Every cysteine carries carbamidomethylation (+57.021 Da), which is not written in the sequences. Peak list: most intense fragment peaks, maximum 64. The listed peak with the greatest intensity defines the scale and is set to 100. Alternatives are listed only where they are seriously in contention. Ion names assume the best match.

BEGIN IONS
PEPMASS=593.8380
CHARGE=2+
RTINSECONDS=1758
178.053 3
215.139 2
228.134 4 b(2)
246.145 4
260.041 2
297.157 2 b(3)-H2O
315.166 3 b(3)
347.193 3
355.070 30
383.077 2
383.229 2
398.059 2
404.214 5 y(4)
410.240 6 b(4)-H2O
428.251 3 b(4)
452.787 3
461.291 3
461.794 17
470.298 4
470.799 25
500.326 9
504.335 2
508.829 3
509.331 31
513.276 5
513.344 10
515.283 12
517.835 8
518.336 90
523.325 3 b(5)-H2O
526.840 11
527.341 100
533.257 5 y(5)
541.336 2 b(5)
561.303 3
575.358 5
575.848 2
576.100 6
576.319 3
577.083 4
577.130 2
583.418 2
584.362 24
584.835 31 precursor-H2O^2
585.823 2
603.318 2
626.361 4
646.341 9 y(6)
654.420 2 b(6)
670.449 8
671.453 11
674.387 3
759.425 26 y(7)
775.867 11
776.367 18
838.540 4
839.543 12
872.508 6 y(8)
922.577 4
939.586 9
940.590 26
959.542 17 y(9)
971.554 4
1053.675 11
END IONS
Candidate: LNSIIIEAADK, 99%
Modifications: none
Formula: C52H91N13O18
Theoretical neutral mass: 1185.6605 Da
Share of listed intensity explained: 18%
Cleavages seen: 6 of 10
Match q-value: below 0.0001
Source protein: Methylenetetrahydrofolate--tRNA-(uracil-5-)-methyltransferase TrmFO (trmFO, P64234)
Position in protein: 75-85
Taxon: Staphylococcus aureus
Observed mass: 1185.661 Da
Order not fixed by the main ion series: L1-N2, A8-K11

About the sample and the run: Origin (species): Staphylococcus aureus. Recorded for this sample: strain: USA300 JE2; material: cells; medium: tryptic soy agar with 100 mM MgCl2; time: 24 h growth; extract: streptavidin enrichment of probe-labelled proteins. Cleaved with trypsin. Spectra from LTQ Orbitrap, fragmentation method CID.